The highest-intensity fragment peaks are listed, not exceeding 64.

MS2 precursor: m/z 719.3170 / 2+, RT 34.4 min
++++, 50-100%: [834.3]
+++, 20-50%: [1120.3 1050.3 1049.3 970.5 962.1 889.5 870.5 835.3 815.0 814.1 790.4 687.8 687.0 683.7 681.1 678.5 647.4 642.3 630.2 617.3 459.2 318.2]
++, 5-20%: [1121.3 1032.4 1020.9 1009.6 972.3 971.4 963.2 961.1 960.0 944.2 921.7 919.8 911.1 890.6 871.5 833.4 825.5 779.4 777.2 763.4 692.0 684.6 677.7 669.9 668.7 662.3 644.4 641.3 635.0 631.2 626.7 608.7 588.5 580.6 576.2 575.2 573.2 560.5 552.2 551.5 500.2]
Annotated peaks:
b3	318.2
y4	459.2
y5	573.2
y12++	617.3
y6	630.2
y6 13C	631.2
y7	777.2
y8	834.3
y8 13C	835.3
y9	962.1
y9 13C	963.2
y10-NH3	1032.4
y10	1049.3
y10 13C	1050.3
y11	1120.3
y11 13C	1121.3
Proposed peptide: GFIASQGM[+15.9949]GNGC[+57.0215]GR[+10.0083]
Match probability: 99%
Other possibilities: none in contention
Mods: oxidation on M8, carbamidomethylation on C12 and a heavy SILAC label on R14
Theoretical neutral mass: 1436.6164 Da
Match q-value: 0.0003
From protein: TRIO and F-actin-binding protein (TRIOBP, Q9H2D6)
Position in protein: 2260-2273
Taxon: Homo sapiens

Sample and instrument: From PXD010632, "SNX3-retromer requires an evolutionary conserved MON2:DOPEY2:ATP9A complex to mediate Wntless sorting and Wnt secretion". Material from Homo sapiens was analysed. The sample: strain: RPE-1; material: cell lysate; extract: GFP nanotrap immunoprecipitation; silac channels: GFP (light), GFP-SNX3 (medium), GFP-SNX12 (heavy). Digestion: trypsin. Mass spectrometer LTQ Orbitrap Velos, fragmentation CID. Fragment tolerance: 0.5 m/z.